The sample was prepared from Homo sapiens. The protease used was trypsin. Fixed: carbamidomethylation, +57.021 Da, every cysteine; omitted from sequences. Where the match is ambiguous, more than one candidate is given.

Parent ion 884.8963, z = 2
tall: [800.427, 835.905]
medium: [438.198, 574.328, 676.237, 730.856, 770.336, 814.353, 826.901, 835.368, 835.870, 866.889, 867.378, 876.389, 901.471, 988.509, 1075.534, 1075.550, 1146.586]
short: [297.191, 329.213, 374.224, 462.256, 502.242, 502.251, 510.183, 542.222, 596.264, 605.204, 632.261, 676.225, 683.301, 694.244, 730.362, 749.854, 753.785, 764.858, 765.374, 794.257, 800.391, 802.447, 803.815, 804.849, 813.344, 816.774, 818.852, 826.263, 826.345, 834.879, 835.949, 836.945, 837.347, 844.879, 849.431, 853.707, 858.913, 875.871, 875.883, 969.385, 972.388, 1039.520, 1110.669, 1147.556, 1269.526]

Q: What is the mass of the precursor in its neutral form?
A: From (m/z − 1.00728) × 2 we get 1767.778 Da.

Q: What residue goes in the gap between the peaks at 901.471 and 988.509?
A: The gap equals 87.038 and corresponds to serine (S), which has a residue mass of 87.032.

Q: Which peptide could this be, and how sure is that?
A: AAS(+79.97)PESASSTPESLQAR
Certainty: fairly confident, 85%
Lower-ranked matches: AASPES(+79.97)ASSTPESLQAR, doubtful, 15%

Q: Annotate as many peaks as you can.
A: 835.91: p-98^2, 800.43: y7, 876.39: p-17^2, 988.51: y9, 1075.53: y10, 901.47: y8, 770.34: b9-98, 574.33: y5, 438.20: b5-98, 1146.59: y11, 676.24: b7-18, 764.86: y15-98^2, 694.24: b7, 596.26: b7-98, 800.39: y16-98^2, 683.30: b8-98, 875.88: p-18^2, 804.85: y15-18^2, 605.20: b6-18, 730.36: y14^2

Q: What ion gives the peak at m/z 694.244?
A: The peak at m/z 694.244 comes from b7, that is, the first 7 residues (AASPESA), charge 1+.